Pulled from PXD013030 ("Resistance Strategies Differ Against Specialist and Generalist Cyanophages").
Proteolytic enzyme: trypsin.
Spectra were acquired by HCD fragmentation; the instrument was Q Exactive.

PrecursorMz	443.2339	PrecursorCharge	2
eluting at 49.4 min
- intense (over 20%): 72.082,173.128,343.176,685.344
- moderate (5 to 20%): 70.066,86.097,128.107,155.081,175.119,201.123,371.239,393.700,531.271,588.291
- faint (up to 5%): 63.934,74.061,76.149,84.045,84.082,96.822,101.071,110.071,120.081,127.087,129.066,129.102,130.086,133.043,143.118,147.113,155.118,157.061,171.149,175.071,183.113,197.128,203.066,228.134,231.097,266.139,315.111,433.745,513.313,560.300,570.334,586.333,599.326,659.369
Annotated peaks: 175.119: y1 +R | 371.239: y3 +PV | 531.271: y4 +C(cam) | 266.139: y4++ | 588.291: y5 +G | 685.344: y6 +P | 343.176: y6++ | 393.700: y7++ +T | 201.123: b2 +VT | 183.113: b2-H2O | 173.128: a2 | 127.087: int PG-CO | 155.081: int PG | 197.128: int PV | 315.111: int PGC(cam) | 70.066: P immonium | 72.082: V immonium | 74.061: T immonium | 133.043: C(cam) immonium
Peptide matches:
1. VTPGC(cam)PVR 99%
Mods: carbamidomethylation on C5 | Formula: C37H64N12O11S | Calculated monoisotopic mass: 884.4538 Da | Cleavages seen: 6 of 7 | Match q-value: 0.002 | Observed mass: 884.453 Da | Residues the ladder does not order: P6-V7